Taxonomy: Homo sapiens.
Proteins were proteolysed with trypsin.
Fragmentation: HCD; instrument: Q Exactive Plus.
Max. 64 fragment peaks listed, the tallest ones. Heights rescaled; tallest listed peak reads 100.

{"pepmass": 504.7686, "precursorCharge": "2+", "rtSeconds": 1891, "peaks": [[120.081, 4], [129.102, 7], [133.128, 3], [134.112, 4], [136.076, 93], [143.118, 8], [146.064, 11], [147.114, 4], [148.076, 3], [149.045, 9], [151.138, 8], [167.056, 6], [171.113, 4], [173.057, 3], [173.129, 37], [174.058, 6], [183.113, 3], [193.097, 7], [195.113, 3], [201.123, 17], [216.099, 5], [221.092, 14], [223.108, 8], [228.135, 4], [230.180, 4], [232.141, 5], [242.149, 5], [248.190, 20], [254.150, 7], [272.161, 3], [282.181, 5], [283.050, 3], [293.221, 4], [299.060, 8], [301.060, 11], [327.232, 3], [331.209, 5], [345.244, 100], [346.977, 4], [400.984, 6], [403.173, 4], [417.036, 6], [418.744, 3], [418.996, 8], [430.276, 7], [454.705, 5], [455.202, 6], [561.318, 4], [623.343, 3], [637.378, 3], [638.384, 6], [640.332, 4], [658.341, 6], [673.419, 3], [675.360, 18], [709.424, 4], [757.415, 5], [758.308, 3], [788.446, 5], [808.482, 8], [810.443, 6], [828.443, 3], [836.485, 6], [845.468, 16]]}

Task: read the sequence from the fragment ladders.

Taking the precursor at m/z 504.7686 with its charge of 2+, we get a neutral mass of 1007.523 Da.

Stepping through the y ions from the C-terminus, beginning from water plus a proton (19.018):
y1 151.138: +132.120 = K(+4.03)
y2 248.190: +97.052 = P
y3 345.244: +97.054 = P
y5 561.318: +216.074 = a gap that may be C + L/I, or D + T, or E + S (this step gives no order)
y6 675.360: +114.042 = N
y7 788.446: +113.086 = L/I
y8 845.468: +57.022 = G
Going from the last y ion to the whole peptide (MH+): 163.06 = Y

These singly charged ions give only part of the sequence: YGLN[216.074]PPK[Label:2H(4)]. L is written for L/I.

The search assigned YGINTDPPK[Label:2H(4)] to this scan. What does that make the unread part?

216.074 = TD (calculated 216.075)
Whole peptide: calculated 1007.523 Da, measured 1007.523.

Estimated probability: 99%
Interpreted peaks: 133.128 [y1-18] | 134.112 [y1-17] | 136.076 [imm. Y] | 143.118 [internal GI-28] | 151.138 [y1] | 171.113 [internal GI] | 193.097 [a2] | 195.113 [internal PP] | 216.099 [internal NT] | 221.092 [b2] | 228.135 [internal IN] | 230.180 [y2-18] | 248.190 [y2] | 272.161 [y5-18^2+] | 327.232 [y3-18] | 345.244 [y3] | 561.318 [y5] | 658.341 [y6-17] | 675.360 [y6] | 788.446 [y7] | 828.443 [y8-17] | 845.468 [y8]